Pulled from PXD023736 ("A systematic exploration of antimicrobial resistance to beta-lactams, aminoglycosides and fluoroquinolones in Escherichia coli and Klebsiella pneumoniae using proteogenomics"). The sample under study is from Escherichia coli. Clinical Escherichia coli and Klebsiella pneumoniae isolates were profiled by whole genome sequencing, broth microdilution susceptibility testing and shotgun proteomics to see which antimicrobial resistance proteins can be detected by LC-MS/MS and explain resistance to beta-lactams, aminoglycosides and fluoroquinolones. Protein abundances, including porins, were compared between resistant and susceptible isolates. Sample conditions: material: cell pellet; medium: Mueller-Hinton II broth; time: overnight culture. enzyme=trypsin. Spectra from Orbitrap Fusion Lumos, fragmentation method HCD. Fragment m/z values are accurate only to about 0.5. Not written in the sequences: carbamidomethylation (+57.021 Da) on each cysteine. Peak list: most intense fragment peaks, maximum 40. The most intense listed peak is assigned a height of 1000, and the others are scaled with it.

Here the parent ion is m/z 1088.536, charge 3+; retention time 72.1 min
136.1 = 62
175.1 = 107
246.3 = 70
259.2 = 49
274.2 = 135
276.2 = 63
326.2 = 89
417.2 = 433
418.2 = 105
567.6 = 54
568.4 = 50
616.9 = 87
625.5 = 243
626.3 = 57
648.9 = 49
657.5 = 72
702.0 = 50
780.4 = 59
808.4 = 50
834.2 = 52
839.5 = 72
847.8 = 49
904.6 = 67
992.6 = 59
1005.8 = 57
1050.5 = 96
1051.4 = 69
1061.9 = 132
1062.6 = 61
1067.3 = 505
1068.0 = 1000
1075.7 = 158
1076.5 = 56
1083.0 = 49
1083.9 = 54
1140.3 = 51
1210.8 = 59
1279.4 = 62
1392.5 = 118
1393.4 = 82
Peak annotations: {"y1": 175.1, "y2": 246.3, "y4": 417.2, "y7": 808.4, "y9": 1050.5, "y12": 1392.5, "b5 2+": 326.2, "b6": 780.4, "b10 2+": 657.5, "a2": 276.2, "immonium Y": 136.1, "y4 iso1": 418.2, "y9 iso1": 1051.4, "y12 iso1": 1393.4}
Candidate: RFPLHEM(+15.99)RDDVAFQIINDELYLDGNAR
Reliability: highly likely, 90%
Alternative assignments: none
Elemental formula: C143H219N41O45S
Matched intensity: 31%
Bonds covered: 9 of 26
Neutral mass: 3262.586 Da
Stretches of unproven order: R1-H5, M7-D10, V11-I15, I16-D18, E19-L20, Y21-D23, G24-N25